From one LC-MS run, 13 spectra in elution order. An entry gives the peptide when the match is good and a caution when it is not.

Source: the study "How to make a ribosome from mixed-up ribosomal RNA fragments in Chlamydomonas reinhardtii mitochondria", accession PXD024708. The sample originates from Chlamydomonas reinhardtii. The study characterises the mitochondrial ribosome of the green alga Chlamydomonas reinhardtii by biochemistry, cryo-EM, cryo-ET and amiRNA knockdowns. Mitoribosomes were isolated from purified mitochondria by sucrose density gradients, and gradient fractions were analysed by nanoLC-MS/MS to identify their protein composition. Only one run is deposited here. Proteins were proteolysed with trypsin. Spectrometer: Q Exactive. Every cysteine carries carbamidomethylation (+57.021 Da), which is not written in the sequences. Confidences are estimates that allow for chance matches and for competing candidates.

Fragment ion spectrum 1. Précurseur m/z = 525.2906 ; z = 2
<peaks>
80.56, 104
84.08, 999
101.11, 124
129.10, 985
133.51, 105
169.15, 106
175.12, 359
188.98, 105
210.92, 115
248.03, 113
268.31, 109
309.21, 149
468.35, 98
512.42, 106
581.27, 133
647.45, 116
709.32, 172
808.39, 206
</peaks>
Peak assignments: 84.08 immonium K-NH3; 101.11 a1; 175.12 y1; 581.27 y5; 709.32 y6; 808.39 y7
Rank 1: KLVQGAYDR - very strong
Molecular formula: C46H76N14O14 | Intensity explained: 47% | Cleavages seen: 4 of 8 | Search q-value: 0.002 | Protein's organism: Chlamydomonas reinhardtii | Observed mass: 1048.567 Da | Order not fixed by the main ion series: K1-L2, G5-D8

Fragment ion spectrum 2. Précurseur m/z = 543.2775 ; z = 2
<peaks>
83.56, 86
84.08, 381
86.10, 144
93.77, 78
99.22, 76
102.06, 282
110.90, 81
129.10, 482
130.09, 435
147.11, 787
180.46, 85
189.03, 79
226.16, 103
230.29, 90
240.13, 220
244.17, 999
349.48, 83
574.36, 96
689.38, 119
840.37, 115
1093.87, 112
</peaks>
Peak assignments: 84.08 immonium K-NH3; 102.06 immonium E; 129.10 y1-H2O; 130.09 y1-NH3; 147.11 y1; 240.13 a3; 574.36 y5; 689.38 y6; 840.37 b8
Rank 1: (pyro)-QGVEDKEAVK - strong
Molecular formula: C46H76N12O18 | Intensity explained: 59% | Cleavages seen: 4 of 9 | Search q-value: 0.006 | Protein's organism: Chlamydomonas reinhardtii | Observed mass: 1084.540 Da | Order not fixed by the main ion series: Q1-E4, K6-A8

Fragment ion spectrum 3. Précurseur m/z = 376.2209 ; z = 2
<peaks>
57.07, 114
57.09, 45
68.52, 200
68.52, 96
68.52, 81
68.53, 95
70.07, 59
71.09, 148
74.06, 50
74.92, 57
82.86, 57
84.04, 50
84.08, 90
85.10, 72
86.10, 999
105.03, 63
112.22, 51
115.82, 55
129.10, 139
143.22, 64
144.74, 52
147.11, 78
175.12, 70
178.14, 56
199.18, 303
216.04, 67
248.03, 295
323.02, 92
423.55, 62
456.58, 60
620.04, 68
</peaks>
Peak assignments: no ion series assigned
Rank 1: none found
Observed mass: 750.427 Da

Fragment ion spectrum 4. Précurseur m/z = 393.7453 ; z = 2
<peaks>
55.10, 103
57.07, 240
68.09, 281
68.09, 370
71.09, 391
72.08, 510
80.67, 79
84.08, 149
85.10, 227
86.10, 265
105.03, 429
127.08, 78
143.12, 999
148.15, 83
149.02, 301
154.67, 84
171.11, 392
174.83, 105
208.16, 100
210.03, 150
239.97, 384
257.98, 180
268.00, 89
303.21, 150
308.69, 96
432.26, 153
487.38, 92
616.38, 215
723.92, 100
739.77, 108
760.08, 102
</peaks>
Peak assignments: no ion series assigned
Rank 1: unknown
Observed mass: 785.476 Da

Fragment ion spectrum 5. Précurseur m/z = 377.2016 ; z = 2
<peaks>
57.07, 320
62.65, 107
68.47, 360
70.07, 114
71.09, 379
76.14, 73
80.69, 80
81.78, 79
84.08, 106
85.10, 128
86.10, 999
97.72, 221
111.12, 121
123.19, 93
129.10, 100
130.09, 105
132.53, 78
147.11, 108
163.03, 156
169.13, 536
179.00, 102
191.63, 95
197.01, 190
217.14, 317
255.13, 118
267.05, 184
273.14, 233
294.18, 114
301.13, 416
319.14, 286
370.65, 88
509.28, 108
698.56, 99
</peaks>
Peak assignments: 84.08 immonium K-NH3; 86.10 immonium L/I; 129.10 y1-H2O; 130.09 y1-NH3; 147.11 y1; 217.14 a2; 294.18 y2; 509.28 y5
Rank 1: MLSAGFK - weak
Observed mass: 752.389 Da

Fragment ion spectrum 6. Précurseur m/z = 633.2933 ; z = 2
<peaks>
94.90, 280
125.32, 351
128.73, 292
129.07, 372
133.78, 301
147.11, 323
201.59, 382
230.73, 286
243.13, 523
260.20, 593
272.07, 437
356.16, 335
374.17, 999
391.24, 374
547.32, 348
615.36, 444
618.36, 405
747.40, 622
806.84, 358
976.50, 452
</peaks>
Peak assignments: 272.07 b2-H2O; 547.32 y5; 618.36 y6; 747.40 y7; 976.50 y10
Rank 1: ECAGTEASLTAR - strong
Molecular formula: C49H84N16O21S | Intensity explained: 27% | Cleavages seen: 4 of 11 | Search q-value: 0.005 | Protein's organism: Chlamydomonas reinhardtii | Observed mass: 1264.572 Da | Order not fixed by the main ion series: E1-C2, A3-T5, S8-R12

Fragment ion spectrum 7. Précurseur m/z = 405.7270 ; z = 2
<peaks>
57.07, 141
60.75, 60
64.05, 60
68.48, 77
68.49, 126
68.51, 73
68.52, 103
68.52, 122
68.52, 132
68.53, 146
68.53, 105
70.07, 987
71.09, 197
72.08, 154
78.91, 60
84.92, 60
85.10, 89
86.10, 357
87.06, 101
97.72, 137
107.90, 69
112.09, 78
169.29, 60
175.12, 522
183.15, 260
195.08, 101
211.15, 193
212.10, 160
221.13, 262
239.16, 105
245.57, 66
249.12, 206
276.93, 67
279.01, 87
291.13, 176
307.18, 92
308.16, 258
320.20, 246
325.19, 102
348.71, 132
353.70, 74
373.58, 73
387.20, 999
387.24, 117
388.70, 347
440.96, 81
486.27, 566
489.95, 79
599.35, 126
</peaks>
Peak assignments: 70.07 immonium P; 72.08 immonium V; 86.10 immonium L/I; 87.06 a1; 112.09 immonium R-NH3; 175.12 y1; 183.15 internal PL-CO; 195.08 b2-NH3; 211.15 internal PL; 212.10 b2; 307.18 b3-H2O; 308.16 b3-NH3; 325.19 b3; 348.71 y6²⁺; 387.20 y3; 486.27 y4; 599.35 y5
Rank 1: NPLVPDR - strong
Molecular formula: C35H59N11O11 | Intensity explained: 58% | Cleavages seen: 5 of 6 | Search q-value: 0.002 | Protein's organism: Chlamydomonas reinhardtii | Observed mass: 809.439 Da | Order not fixed by the main ion series: P5-D6

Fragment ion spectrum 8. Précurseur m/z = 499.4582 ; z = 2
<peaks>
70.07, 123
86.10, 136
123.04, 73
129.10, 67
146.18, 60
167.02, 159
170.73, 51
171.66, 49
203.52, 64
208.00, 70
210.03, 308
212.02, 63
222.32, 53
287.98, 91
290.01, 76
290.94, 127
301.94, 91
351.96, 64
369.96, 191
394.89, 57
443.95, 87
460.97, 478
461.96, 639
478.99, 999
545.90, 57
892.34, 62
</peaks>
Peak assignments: no ion series assigned
Rank 1: no reliable match
Observed mass: 996.902 Da

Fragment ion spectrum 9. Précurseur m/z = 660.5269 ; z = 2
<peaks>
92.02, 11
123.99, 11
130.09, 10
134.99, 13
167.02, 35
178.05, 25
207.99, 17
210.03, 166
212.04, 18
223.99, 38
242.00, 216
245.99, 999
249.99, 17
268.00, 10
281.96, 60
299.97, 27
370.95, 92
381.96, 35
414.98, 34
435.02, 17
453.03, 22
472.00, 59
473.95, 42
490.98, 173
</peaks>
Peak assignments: no ion series assigned
Rank 1: no confident match
Observed mass: 1319.039 Da

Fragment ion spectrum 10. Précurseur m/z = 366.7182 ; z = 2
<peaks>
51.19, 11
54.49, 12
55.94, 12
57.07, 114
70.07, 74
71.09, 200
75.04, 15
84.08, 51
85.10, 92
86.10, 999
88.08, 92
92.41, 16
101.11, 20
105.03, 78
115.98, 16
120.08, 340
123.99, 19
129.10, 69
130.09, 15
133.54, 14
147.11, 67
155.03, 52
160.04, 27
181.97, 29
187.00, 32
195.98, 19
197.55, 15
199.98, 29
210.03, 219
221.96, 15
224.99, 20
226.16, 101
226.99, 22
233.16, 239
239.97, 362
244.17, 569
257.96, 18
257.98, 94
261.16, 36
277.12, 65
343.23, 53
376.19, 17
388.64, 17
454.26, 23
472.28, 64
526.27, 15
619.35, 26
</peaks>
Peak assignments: no ion series assigned
Rank 1: unassigned
Observed mass: 731.422 Da

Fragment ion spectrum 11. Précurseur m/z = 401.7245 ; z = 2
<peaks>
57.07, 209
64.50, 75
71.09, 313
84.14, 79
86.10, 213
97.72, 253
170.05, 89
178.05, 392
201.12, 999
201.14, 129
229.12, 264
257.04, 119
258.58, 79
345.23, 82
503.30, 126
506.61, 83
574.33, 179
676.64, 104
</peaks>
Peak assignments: 86.10 immonium L/I; 201.12 a2; 229.12 b2; 345.23 y3; 503.30 y5; 574.33 y6
Rank 1: DLASALGR - moderate
Observed mass: 801.434 Da

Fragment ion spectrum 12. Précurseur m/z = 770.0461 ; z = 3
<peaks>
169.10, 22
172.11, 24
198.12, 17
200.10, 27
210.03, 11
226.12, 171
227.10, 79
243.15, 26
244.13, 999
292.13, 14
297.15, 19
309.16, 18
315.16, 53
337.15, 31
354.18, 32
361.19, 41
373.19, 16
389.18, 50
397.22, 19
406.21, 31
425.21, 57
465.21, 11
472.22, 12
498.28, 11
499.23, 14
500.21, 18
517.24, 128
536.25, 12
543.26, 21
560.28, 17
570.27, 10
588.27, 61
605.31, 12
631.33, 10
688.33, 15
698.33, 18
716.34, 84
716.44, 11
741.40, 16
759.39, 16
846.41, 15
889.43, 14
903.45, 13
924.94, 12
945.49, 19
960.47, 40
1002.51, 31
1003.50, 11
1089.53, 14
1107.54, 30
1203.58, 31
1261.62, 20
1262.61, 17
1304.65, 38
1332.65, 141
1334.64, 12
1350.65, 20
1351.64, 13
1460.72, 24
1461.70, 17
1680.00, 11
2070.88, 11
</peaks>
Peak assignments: no ion series assigned
Rank 1: unknown
Observed mass: 2307.116 Da

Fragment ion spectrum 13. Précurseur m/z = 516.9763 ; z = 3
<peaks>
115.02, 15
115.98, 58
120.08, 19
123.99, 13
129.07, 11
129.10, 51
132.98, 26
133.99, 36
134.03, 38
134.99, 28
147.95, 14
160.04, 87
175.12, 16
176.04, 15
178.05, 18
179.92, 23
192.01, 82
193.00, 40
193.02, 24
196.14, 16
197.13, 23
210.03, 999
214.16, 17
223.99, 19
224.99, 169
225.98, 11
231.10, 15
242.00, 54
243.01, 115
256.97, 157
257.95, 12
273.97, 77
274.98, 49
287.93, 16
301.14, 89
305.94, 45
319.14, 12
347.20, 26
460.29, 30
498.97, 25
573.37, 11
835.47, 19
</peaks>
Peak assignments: no ion series assigned
Rank 1: none found
Observed mass: 1547.907 Da